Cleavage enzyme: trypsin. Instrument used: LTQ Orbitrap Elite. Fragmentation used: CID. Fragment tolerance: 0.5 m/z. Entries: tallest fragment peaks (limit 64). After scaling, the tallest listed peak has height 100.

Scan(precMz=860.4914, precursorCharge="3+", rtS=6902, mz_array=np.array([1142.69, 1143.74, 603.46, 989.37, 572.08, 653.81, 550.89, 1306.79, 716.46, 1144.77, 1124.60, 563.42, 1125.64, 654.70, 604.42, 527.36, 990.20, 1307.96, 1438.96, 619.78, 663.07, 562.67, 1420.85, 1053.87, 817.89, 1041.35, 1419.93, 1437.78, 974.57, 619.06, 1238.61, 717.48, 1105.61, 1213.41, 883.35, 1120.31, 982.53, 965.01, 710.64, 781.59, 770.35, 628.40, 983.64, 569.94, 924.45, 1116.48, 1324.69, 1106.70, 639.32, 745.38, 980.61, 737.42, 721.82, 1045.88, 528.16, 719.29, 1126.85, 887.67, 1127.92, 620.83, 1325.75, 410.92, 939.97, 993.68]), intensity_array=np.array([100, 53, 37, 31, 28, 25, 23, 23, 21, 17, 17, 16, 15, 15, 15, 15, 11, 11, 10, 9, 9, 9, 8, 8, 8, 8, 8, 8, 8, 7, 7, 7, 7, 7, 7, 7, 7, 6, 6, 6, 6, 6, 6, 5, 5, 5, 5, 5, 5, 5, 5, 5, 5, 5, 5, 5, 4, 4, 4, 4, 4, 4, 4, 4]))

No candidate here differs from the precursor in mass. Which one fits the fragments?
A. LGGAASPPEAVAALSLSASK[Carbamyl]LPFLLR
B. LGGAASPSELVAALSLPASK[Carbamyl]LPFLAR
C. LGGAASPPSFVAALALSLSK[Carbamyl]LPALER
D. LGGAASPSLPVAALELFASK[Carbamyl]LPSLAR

Candidate B: LGGAASPSELVAALSLPASK[Carbamyl]LPFLAR.

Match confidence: 90%
Explained peaks: 527.36 [b12++ or y15-H2O+++]; 562.67 [b13++]; 572.08 [y10++]; 603.46 [y5]; 604.42 [y5 isotope]; 619.78 [b14++]; 628.40 [y11++]; 653.81 [b15-H2O++]; 663.07 [b15++]; 716.46 [y6]; 717.48 [y6 isotope]; 770.35 [b9]; 883.35 [b10]; 887.67 [y7]; 974.57 [y8]; 982.53 [b11]; 989.37 [b21++]; 1105.61 [y21++]; 1124.60 [b13]; 1142.69 [y10]; 1143.74 [y10 isotope]; 1306.79 [b15-H2O]; 1307.96 [b15-H2O isotope]; 1324.69 [b15]; 1437.78 [b16]; 1438.96 [y13-NH3]